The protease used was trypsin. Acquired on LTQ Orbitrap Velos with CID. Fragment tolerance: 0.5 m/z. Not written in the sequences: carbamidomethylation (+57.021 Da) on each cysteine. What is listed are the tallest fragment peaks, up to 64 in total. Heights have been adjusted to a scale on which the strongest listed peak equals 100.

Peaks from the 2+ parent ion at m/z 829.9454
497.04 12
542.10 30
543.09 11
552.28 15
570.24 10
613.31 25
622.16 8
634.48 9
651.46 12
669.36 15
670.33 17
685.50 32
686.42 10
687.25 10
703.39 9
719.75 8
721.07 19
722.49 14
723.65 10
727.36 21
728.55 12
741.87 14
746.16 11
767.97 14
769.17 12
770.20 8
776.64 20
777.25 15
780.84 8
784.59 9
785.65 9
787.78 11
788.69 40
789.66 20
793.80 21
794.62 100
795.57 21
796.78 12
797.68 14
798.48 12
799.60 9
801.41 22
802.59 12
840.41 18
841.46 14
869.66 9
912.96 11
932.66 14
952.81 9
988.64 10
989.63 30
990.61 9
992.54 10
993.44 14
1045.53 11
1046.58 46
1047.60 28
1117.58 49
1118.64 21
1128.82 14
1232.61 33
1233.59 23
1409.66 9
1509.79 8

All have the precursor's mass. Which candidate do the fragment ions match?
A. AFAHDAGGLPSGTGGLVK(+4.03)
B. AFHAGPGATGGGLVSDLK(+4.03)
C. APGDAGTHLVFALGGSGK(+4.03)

A = AFAHDAGGLPSGTGGLVK(+4.03). b and y ion matches: 15 for A, 3 for B and 4 for C.

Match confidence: 0.99
Fragment matches:
y8	722.49
y10	932.66
y11	989.63
y12	1046.58
y13	1117.58
y14	1232.61
y15++	685.50
y16++	721.07
y17++	794.62
b5	542.10
b6	613.31
b7	670.33
b8	727.36
b9	840.41
b16	1409.66
b5 M+1	543.09
b8 M+1	728.55
y11 M+1	990.61
y12 M+1	1047.60
y13 M+1	1118.64
y14 M+1	1233.59